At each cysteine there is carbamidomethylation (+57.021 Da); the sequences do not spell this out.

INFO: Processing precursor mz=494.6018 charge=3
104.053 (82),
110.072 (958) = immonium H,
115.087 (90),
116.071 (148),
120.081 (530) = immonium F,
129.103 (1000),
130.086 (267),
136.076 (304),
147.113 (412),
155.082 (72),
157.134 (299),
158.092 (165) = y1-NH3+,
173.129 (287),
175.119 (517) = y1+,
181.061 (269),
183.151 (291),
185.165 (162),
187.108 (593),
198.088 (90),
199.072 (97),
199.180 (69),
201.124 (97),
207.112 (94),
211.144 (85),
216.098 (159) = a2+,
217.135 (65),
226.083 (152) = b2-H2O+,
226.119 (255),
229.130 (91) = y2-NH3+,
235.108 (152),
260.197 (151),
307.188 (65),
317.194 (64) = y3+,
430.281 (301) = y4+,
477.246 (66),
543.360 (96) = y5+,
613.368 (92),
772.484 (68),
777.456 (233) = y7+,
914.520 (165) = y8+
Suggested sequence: QDPQVHSFILAAR
Reliability: very strong
Modifications: none; Precursor mass error: +3.3 ppm; Matched intensity: 37%; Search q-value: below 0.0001

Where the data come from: Biological source: Mus musculus. EVs isolated from conditioned media of GAN-KP cells; proteins analysed by LC-MS/MS on a Q Exactive and searched against SwissProt Mus musculus. Sample conditions: strain: GAN-KP gastric cancer cells; material: extracellular vesicles from conditioned medium. Digestion: trypsin. Instrument for these spectra: Q Exactive.